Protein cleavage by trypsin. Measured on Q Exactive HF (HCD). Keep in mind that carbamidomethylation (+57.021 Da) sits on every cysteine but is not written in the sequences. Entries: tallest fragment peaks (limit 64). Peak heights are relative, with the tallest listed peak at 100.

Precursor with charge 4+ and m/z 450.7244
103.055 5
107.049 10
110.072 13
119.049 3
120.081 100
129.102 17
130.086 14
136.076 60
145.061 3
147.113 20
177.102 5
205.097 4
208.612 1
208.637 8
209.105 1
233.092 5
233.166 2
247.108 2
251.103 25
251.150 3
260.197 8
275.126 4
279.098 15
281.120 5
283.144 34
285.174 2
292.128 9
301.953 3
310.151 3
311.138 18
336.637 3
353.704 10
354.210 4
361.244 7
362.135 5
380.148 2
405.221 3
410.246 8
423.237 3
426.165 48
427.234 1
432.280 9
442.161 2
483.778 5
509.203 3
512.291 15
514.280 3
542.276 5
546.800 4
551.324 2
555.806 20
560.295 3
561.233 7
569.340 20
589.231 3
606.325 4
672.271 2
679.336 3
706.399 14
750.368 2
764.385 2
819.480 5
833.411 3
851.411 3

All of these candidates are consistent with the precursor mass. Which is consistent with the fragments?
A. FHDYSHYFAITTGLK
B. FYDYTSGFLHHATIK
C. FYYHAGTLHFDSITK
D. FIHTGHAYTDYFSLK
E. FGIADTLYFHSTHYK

B fits best.

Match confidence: very strong, 99%
Fragment assignments: imm H 110.072; imm F 120.081; y1-H2O 129.102; y1-NH3 130.086; imm Y 136.076; internal SG 145.061; y1 147.113; internal GF-CO 177.102; internal GF 205.097; internal HA 209.105; internal YD-CO 251.103; internal LH 251.150; y2 260.197; internal HH 275.126; internal YD 279.098; a2 283.144; y5 2+ 285.174; internal SGF 292.128; internal HAT 310.151; b2 311.138; y6 2+ 353.704; y3 361.244; internal DYT-H2O 362.135; internal DYT 380.148; y7 2+ 410.246; internal HATI 423.237; b3 426.165; y4 432.280; internal YDY 442.161; y8 2+ 483.778; y9 2+ 512.291; y10-H2O 2+ 546.800; y5-H2O 551.324; y10 2+ 555.806; a4 561.233; y5 569.340; b4 589.231; y11 2+ 606.325; b5-H2O 672.271; y6 706.399; y7 819.480